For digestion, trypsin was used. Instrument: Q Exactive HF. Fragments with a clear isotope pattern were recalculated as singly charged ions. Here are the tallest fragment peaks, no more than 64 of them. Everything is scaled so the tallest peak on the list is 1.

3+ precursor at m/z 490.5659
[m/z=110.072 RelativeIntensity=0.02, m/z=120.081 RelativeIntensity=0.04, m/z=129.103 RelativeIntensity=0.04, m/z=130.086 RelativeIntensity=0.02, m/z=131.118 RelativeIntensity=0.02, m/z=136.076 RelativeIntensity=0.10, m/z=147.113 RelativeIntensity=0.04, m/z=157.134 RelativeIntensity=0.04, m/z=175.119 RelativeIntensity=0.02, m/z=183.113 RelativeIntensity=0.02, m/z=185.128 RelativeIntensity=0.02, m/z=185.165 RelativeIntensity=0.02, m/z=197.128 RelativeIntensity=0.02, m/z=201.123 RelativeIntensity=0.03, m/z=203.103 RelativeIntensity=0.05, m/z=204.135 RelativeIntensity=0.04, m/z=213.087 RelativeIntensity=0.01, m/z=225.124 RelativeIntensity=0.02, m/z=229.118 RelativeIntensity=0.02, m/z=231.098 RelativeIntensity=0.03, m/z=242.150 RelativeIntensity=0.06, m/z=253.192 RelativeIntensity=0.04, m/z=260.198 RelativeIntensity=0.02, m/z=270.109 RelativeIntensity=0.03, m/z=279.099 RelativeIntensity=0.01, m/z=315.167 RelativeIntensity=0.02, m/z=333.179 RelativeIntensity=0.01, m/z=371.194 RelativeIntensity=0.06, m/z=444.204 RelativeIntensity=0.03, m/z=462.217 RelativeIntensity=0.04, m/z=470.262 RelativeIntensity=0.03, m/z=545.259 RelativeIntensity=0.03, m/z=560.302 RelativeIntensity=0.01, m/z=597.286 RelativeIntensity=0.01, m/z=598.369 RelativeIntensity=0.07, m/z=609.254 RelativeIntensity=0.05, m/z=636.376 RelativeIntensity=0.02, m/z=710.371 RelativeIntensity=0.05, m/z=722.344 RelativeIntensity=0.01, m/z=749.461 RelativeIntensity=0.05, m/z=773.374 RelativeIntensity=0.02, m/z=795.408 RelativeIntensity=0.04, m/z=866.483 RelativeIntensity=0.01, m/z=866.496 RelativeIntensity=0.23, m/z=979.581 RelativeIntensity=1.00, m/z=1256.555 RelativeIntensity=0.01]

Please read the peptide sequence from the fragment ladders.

The 3+ precursor at m/z 490.5659 corresponds to a neutral mass of 1468.676 Da.

y ions, from the C-terminus, starting at water plus a proton (19.018):
y1 147.113: +128.095 = K
y2 204.135: +57.022 = G
y3 333.179: +129.044 = E
y4 462.217: +129.038 = E
y5 609.254: +147.037 = M(+15.99)
y6 722.344: +113.090 = L/I
From the last y ion to the whole peptide (MH+): 747.34 = residues not identified by this step

From the N-terminus, the b series, with one proton (1.007) as its origin:
b2 242.150: +241.143 = a gap that could be L/I + Q
b3 371.194: +129.044 = E
b4 470.262: +99.068 = V

Between the cleavages of b 470.262 and y 722.344, by the precursor mass: 278.08 = a gap that could be D + Y, or M + M(+15.99)

So far the sequence reads (241.143 Da)EV(278.08 Da)LM[Oxidation]EEGK, with masses in place of the unread parts. L is written for L/I.

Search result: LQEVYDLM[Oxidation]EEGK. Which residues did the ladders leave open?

- LQ: calculated 241.143, observed 241.143
- YD: calculated 278.090, observed 278.08
Peptide mass: 1468.676 Da (calculated).

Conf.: secure
Fragment matches: immonium Y 136.076, b(2) 242.150, b(3) 371.194, y(5) 609.254, y(1)-H2O 129.103, y(4) 462.217, y(1) 147.113, y(2) 204.135, y(5)-CH4SO 545.259, b(4) 470.262, y(1)-NH3 130.086, y(3)-H2O 315.167, b(2)-NH3 225.124, y(7)-CH4SO 773.374, y(6) 722.344, y(3) 333.179